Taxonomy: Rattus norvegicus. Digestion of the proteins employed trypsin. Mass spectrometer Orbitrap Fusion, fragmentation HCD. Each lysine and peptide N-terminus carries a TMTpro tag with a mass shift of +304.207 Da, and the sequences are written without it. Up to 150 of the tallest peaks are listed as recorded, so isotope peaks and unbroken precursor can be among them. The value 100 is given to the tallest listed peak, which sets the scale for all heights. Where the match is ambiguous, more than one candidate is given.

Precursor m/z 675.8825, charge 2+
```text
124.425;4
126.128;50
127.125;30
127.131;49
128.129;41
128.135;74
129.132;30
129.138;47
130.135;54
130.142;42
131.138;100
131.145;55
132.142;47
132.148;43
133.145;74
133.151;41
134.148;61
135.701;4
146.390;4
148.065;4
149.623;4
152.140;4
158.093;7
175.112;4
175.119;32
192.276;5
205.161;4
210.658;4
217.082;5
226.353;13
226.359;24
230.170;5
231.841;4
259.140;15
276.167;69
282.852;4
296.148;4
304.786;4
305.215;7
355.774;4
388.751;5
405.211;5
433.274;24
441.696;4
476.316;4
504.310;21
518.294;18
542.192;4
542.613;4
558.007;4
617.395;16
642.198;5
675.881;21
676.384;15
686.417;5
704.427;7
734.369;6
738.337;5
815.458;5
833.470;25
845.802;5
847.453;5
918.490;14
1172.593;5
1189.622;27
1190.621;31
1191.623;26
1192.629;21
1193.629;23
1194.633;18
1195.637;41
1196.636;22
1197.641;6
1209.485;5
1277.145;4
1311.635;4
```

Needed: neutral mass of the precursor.
1349.750 Da, found by subtracting 1.00728 from the m/z and multiplying the difference by 2.

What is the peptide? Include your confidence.
QALSEIETR
P(correct): 99%

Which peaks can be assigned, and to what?
  131.14 reporter
  133.15 reporter
  128.14 reporter
  276.17 y2
  134.15 reporter
  131.15 reporter
  130.14 reporter
  126.13 reporter
  127.13 reporter
  132.14 reporter
  129.14 reporter
  132.15 reporter
  130.14 reporter
  128.13 reporter
  133.15 reporter
  175.12 y1
  129.13 reporter
  127.13 reporter
  833.47 b5
  433.27 b1
  675.88 parent²⁺
  504.31 b2
  518.29 y4
  617.40 b3
  259.14 y2-NH3
  676.38 parent²⁺+i
  918.49 y8
  158.09 y1-NH3
  305.22 intact tag
  704.43 b4
  734.37 y6
  815.46 b5-H2O
  217.08 int SE
  686.42 b4-H2O
  405.21 y3
  847.45 y7
  476.32 a2

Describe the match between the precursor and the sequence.
The error is +2.2 ppm relative to the theoretical m/z of 675.8810.

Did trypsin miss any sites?
Count: 0.

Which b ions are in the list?
b1, b2, b3, b4 and b5.